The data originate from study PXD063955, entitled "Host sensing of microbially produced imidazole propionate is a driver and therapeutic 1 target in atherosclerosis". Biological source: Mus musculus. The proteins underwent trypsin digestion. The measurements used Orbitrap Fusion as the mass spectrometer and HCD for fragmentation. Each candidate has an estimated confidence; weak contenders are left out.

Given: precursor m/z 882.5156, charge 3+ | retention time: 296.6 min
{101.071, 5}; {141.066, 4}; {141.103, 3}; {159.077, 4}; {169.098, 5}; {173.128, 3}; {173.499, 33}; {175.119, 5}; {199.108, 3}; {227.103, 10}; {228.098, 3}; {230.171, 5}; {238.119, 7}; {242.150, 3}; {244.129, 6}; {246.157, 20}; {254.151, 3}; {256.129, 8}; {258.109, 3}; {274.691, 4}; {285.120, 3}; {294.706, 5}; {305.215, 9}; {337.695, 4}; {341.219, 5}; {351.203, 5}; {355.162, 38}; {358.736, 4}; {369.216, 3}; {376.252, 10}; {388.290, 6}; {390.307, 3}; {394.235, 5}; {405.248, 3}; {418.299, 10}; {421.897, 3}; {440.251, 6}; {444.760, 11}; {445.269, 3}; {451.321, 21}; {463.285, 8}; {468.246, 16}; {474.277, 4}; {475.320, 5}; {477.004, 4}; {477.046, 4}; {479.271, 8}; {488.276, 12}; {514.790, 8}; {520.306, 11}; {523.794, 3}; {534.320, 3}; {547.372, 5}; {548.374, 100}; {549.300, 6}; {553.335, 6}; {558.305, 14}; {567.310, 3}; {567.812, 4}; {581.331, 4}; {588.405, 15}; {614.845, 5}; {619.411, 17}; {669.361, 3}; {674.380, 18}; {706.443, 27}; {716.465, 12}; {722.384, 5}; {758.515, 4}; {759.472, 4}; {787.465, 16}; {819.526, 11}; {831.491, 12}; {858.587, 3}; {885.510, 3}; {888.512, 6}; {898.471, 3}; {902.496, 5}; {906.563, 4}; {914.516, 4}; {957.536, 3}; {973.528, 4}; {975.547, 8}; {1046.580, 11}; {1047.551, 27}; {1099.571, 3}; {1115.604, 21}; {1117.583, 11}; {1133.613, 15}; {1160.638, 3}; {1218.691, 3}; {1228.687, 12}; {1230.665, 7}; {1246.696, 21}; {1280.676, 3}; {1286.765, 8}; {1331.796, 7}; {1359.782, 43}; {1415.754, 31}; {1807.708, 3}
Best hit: [+304.2071]-LGLQDGSASLLPEQLLSAPK[+304.2071] - confident, 99%
Modifications: a TMTpro tag on the N-terminus and a TMTpro tag on K20
Chemical formula: C106[13C]14H203N25[15N]4O36
Calculated monoisotopic mass: 2644.5297 Da
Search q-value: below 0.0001
Source protein: RAB6-interacting golgin (Gorab, Q8BRM2)
Location: 51-70
Measured neutral mass: 2644.525 Da
Matched peaks: [(451.32, "y1"), (548.37, "y2"), (274.69, "y2++"), (619.41, "y3"), (706.44, "y4"), (819.53, "y5"), (1286.77, "y9"), (418.30, "b1"), (475.32, "b2"), (588.41, "b3"), (716.47, "b4"), (831.49, "b5"), (888.51, "b6"), (975.55, "b7"), (1046.58, "b8"), (1133.61, "b9"), (1246.70, "b10"), (1359.78, "b11"), (957.54, "b7-H2O"), (1115.60, "b9-H2O"), (1228.69, "b10-H2O"), (390.31, "a1"), (1331.80, "a11"), (141.07, "SA-H2O internal"), (141.10, "AP-CO internal"), (159.08, "SA internal"), (169.10, "AP internal"), (199.11, "PE-CO internal"), (227.10, "PE internal"), (238.12, "SAP-H2O internal"), (242.15, "LQ internal"), (256.13, "SAP internal"), (258.11, "EQ internal"), (355.16, "PEQ internal"), (369.22, "LSAP internal"), (468.25, "LPEQ internal"), (581.33, "PEQLL internal"), (101.07, "imm Q"), (305.22, "cleaved tag")]